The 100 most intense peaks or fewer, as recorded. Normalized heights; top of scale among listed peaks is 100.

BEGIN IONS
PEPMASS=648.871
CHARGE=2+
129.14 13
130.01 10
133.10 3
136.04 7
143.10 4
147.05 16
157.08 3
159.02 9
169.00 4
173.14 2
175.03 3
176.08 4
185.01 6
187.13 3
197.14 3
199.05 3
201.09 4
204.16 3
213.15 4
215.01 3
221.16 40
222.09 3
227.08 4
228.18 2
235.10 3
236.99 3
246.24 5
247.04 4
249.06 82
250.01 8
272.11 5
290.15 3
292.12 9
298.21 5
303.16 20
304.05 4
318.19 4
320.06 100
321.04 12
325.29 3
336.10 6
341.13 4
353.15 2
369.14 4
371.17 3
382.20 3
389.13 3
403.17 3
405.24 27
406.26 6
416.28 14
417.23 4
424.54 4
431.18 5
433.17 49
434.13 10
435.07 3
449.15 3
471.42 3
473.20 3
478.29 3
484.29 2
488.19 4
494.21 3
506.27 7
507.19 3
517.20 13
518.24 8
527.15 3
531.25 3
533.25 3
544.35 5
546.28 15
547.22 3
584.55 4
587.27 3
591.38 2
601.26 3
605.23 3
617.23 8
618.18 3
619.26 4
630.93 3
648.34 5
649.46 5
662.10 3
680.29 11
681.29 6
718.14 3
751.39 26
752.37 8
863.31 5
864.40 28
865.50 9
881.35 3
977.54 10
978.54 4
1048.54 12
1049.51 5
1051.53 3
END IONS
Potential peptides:
1. (-h2o)-EHALLAYTLGVK, confident, 99%
Formula: C61H97N15O16 | Theoretical neutral mass: 1295.7238 Da | Cleavages seen: 10 of 11 | Observed mass: 1295.727 Da | Residues the ladder does not order: E1-H2
Peak identities: 147.05 y1, 246.24 y2, 303.16 y3, 416.28 y4, 517.20 y5, 680.29 y6, 751.39 y7, 864.40 y8, 977.54 y9, 1048.54 y10, 249.06 b2, 320.06 b3, 433.17 b4, 546.28 b5, 617.23 b6, 881.35 b8, 1051.53 b10, 129.14 y1-18, 863.31 b8-18, 221.16 a2, 292.12 a3, 405.24 a4, 136.04 immonium Y, 417.23 y4+i, 434.13 b4+i, 547.22 b5+i, 618.18 b6+i, 681.29 y6+i, 752.37 y7+i, 865.50 y8+i, 978.54 y9+i, 1049.51 y10+i

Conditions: The sample originates from Mus musculus. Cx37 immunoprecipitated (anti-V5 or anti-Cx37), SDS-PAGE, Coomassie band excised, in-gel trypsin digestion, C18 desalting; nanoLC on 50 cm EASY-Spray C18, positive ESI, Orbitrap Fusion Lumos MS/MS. Sample details: strain: iRin37-WT (rat insulinoma cell line); material: cells, immunoprecipitated Cx37 gel band; genotype: doxycycline-inducible wild type Cx37; time: 24 h doxycycline induction; extract: Cx37 immunoprecipitation, in-gel trypsin digest. MS/MS acquired on Orbitrap Fusion Lumos. MS2 resolution: low (0.5 m/z tolerance).